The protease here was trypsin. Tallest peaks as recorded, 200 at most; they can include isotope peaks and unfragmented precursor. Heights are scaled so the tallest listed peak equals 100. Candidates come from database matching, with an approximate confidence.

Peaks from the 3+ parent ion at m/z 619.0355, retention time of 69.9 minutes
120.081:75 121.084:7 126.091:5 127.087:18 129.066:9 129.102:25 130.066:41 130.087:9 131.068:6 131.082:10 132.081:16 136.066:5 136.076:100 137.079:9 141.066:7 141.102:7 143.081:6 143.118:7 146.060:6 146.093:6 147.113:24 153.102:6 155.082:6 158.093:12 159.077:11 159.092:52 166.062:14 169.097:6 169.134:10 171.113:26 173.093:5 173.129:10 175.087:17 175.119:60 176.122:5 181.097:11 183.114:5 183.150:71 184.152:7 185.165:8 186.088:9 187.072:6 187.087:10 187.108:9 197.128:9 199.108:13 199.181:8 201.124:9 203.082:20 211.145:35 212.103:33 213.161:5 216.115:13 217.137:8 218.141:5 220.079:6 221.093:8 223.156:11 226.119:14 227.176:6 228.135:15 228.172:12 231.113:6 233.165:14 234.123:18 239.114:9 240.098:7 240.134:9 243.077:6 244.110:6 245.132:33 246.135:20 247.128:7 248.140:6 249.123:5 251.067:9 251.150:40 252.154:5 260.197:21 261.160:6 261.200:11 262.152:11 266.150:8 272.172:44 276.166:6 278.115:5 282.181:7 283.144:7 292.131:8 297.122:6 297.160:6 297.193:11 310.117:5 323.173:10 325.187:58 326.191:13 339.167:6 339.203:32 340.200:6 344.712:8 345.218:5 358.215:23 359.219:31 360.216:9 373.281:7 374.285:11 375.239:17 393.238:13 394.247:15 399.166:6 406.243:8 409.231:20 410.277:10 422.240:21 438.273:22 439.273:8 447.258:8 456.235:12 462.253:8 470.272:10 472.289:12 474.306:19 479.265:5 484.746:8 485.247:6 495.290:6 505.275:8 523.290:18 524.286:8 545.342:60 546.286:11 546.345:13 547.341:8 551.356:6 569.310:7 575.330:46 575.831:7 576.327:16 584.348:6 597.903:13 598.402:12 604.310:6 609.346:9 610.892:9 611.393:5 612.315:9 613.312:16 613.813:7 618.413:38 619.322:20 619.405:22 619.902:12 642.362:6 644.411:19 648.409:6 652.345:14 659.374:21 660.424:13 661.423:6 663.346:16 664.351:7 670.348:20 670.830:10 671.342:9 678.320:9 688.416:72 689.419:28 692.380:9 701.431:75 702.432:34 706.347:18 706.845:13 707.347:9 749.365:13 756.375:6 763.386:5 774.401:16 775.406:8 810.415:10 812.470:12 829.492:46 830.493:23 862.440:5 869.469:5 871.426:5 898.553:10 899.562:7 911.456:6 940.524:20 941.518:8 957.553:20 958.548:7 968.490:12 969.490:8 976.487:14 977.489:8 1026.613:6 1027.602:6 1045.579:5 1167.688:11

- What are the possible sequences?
  LHPNLLPLQQGVAVLSR (0.99)

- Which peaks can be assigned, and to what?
  175.119 is y1; 262.152 is y2; 375.239 is y3; 474.306 is y4; 545.342 is y5; 644.411 is y6; 701.431 is y7; 829.492 is y8; 957.553 is y9; 1167.688 is y11; 584.348 is y11++; 251.150 is b2; 575.330 is b5; 688.416 is b6; 344.712 is b6++; 393.238 is b7++; 898.553 is b8; 1026.613 is b9; 158.093 is y1-NH3; 812.470 is y8-NH3; 406.243 is y8-H2O++; 940.524 is y9-NH3; 470.272 is y9-H2O++; 223.156 is a2; 660.424 is a6; 228.135 is int. GVA; 325.187 is int. PNL; 339.203 is int. PLQ; 438.273 is int. PNLL; 524.286 is int. PLQQG; 648.409 is int. PNLLPL; 176.122 is y1 isotope; 252.154 is b2 isotope; 326.191 is int. PNL isotope; 439.273 is int. PNLL isotope; 546.345 is y5 isotope; 661.423 is a6 isotope; 689.419 is b6 isotope; 702.432 is y7 isotope; 830.493 is y8 isotope; 899.562 is b8 isotope
Apparently also in the isolation window: FLNLASEWTR, charge 2, m/z 618.82; its peaks: 261.160 is b2; 276.166 is y2; 678.320 is y5; 749.365 is y6; 862.440 is y7; 976.487 is y8